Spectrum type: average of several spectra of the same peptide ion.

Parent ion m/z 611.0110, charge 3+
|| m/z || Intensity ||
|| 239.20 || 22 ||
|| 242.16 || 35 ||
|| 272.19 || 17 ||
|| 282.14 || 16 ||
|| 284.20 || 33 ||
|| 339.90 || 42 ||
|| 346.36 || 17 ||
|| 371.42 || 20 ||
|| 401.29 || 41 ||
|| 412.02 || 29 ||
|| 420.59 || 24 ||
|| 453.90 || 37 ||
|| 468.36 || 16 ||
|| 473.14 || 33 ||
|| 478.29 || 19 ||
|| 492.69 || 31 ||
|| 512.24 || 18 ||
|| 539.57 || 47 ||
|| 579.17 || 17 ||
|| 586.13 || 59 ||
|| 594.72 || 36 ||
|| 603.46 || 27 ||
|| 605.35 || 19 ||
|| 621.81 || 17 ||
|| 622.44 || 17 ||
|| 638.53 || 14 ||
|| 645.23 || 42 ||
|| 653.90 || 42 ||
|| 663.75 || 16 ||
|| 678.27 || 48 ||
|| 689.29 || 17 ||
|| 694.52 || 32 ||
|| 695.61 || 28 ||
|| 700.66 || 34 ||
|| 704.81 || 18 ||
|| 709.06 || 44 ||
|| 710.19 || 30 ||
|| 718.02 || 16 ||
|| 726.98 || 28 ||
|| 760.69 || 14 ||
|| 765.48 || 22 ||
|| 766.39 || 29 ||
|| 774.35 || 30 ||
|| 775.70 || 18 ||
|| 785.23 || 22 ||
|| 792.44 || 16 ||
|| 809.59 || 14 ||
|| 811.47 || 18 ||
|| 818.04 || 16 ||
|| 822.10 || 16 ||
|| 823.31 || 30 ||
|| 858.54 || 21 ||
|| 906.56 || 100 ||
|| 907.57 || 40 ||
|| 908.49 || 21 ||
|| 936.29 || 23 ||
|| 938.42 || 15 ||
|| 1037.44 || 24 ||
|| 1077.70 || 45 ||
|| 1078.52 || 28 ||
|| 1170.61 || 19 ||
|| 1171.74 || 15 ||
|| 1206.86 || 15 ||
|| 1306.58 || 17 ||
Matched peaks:
mz,ion
401.29,y3 +ILR
694.52,y6 +GHV
809.59,y7 +D
906.56,y8 +P
453.90,y8(2+)
1077.70,y10 +GN
539.57,y10(2+)
603.46,y11(2+) +Q
1306.58,y12 +T
653.90,y12(2+)
718.02,y13(2+) +Q
774.35,y14(2+) +L
284.20,b3 +VAL
811.47,b8
792.44,y7-17
765.48,y14-18(2+)
822.10,y15-18(2+)
605.35,precursor-18(3+)
907.57,y8 iso1
1078.52,y10 iso1
Rank 1: VALLQTQGNPDGHVILR, probability 0.99
Modified residues: none; Calculated monoisotopic mass: 1830.0112 Da; Explained intensity: 37%; Backbone bonds with an ion: 10 of 16; Protein match: Phospho-2-dehydro-3-deoxyheptonate aldolase, Tyr-sensitive (aroF, P00888); Species: Escherichia coli

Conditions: Sample species: Escherichia coli. Fragmented using HCD. Fragment tolerance: 0.5 m/z.